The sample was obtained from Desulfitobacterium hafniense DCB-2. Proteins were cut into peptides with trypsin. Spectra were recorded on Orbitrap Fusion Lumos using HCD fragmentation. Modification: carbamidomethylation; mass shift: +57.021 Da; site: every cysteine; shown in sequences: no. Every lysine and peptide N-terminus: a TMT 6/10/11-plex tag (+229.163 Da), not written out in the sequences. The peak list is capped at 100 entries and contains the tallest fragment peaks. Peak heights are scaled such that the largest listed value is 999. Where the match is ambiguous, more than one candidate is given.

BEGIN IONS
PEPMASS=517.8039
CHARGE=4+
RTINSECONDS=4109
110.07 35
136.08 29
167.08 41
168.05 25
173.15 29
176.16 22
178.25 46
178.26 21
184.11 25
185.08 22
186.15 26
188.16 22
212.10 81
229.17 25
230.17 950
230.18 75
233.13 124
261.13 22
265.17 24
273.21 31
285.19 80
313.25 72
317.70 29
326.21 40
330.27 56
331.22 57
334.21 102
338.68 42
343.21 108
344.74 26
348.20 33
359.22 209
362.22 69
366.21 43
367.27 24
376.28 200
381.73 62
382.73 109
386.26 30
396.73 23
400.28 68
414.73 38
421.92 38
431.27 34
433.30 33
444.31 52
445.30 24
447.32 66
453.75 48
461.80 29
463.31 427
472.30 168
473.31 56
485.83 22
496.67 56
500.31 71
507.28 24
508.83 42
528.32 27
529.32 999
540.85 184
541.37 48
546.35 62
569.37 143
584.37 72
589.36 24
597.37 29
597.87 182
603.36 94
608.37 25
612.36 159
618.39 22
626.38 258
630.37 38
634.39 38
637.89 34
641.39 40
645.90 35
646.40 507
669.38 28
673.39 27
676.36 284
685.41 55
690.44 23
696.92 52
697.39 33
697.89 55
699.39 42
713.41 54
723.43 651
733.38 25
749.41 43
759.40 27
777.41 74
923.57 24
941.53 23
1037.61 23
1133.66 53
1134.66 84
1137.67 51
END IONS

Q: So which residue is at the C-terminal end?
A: K = lysine.

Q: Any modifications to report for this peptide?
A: Yes, record oxidation on M4.

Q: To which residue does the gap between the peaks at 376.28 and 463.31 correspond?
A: The interval measures 87.03 and matches serine (S), residue mass 87.03.

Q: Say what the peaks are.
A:
y1: 376.28
y2: 463.31
y3: 626.38
y4: 723.43
y4++: 362.22
y5++: 540.85
y6++: 597.87
y7++: 646.40
y7+++: 431.27
y8++: 696.92
b1: 359.22
b2: 472.30
b3: 529.32
b4: 676.36
b5: 777.41
b8++: 673.39
y2-H2O: 445.30
y3-H2O: 608.37
y6-NH3++: 589.36
y7-NH3++: 637.89
b4-CH4SO: 612.36
b5-CH4SO: 713.41
b5-H2O: 759.40
a1: 331.22
a2: 444.31
a5: 749.41
int PN-CO: 184.11
int PN: 212.10
int PY-CO: 233.13
int PY: 261.13
int PNK: 569.37
int KPY: 618.39
immonium Y: 136.08
tag ion: 230.17

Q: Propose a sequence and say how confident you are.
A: ELGM[Oxidation]TPNKPYSK
Chance of being right: 99%
Close rivals: none found

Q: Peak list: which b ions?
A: b1, b2, b3, b4, b5 and b8.

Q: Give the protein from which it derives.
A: DNA gyrase subunit A (gyrA, B8FXX1), residues 56 to 67.

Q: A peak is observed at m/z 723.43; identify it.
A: The identity of the m/z 723.43 peak is y4: the last 4 residues (PYSK), charge 1+.

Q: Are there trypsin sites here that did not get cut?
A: No.